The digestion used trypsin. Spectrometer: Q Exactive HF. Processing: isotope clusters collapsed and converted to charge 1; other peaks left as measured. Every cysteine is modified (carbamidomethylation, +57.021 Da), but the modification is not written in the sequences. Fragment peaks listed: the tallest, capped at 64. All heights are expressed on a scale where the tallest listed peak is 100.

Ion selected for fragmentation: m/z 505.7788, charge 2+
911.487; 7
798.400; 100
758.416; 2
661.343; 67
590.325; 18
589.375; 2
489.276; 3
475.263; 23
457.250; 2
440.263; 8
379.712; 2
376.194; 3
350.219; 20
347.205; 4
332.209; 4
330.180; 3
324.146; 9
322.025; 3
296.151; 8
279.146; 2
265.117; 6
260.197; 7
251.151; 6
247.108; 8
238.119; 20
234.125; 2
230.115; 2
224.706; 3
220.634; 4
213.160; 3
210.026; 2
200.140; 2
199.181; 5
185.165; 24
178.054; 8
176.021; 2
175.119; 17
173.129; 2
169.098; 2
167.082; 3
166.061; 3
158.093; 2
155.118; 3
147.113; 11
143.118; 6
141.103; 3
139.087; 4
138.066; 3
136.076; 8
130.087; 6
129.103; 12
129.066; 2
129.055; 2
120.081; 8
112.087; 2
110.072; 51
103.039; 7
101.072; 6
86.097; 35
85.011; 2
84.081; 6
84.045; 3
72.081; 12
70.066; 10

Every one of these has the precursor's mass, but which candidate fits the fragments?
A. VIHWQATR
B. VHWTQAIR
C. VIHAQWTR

A, peptide VIHWQATR.

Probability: 0.99
Fragment matches: 72.081 is imm V | 84.045 is imm Q-NH3 | 86.097 is imm L/I | 101.072 is imm Q | 110.072 is imm H | 112.087 is imm R-NH3 | 158.093 is y1-NH3+ | 175.119 is y1+ | 185.165 is a2+ | 213.160 is b2+ | 251.151 is internal IH | 296.151 is internal HW-CO | 324.146 is internal HW | 330.180 is y3-NH3+ | 332.209 is b3-H2O+ | 347.205 is y3+ | 350.219 is b3+ | 457.250 is y4-H2O+ | 475.263 is y4+ | 661.343 is y5+ | 798.400 is y6+ | 911.487 is y7+